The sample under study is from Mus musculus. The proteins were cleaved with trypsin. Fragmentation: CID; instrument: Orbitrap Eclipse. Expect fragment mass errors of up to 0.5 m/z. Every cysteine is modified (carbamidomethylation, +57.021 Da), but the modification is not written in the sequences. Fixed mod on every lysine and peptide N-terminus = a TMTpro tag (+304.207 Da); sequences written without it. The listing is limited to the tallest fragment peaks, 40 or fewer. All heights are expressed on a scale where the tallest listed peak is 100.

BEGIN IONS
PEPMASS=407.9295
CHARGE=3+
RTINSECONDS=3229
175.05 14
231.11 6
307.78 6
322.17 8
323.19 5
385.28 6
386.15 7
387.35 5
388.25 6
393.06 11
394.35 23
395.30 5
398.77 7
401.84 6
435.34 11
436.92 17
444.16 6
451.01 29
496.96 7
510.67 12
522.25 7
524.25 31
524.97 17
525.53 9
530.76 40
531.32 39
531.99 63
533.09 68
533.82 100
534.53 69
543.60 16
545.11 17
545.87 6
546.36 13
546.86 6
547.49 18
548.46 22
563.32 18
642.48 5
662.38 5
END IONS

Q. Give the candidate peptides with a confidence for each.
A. RVVQIFR - 99%

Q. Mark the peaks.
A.
m/z 175.05: y1
m/z 231.11: b1 2+
m/z 322.17: y2
m/z 394.35: b4 2+
m/z 435.34: y3
m/z 451.01: b5 2+
m/z 524.25: b6 2+
m/z 563.32: y4
m/z 642.48: b3-NH3
m/z 662.38: y5

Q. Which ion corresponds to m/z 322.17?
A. At m/z 322.17: y2, corresponding to the last 2 residues (FR), charge 1+.